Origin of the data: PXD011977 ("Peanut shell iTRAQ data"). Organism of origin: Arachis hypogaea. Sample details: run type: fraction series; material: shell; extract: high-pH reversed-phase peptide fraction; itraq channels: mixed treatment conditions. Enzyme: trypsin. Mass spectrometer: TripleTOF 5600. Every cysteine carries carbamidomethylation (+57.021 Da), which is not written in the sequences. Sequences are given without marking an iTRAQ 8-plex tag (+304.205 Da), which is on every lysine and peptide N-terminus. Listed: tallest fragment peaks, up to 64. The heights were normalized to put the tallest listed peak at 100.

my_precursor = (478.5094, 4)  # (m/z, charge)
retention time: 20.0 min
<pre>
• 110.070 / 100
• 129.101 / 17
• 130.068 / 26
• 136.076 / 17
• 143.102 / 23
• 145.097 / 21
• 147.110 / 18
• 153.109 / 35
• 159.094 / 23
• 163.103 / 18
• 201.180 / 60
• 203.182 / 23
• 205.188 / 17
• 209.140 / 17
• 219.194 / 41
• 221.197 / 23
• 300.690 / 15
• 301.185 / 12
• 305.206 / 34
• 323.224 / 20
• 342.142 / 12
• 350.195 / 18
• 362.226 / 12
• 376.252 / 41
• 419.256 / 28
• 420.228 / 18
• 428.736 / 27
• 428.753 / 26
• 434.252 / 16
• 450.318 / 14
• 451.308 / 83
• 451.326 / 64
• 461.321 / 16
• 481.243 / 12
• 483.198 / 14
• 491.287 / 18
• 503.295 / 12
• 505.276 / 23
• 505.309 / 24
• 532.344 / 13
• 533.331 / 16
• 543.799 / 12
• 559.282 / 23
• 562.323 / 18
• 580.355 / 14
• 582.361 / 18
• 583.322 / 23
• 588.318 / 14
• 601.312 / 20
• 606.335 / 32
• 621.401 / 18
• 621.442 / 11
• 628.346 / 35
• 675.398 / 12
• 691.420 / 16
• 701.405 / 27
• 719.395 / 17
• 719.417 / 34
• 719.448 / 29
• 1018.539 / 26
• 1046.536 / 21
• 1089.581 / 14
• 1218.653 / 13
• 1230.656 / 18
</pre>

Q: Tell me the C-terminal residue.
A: Lysine, written K.

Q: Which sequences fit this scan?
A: AETLHVMDQMK - very high, 99%

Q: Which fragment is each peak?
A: 451.326 [y1], 582.361 [y2], 376.252 [b1], 505.276 [b2], 606.335 [b3], 719.417 [b4], 428.753 [b5 2+], 543.799 [b7 2+], 601.312 [b8 2+], 588.318 [b3-H2O], 701.405 [b4-H2O], 691.420 [a4], 481.243 [int(ETLH)], 483.198 [int(HVMD)], 110.070 [immonium H]

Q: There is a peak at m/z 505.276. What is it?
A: m/z 505.276 = b2; the first 2 residues (AE), charge 1+.

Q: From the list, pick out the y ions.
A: y1 and y2.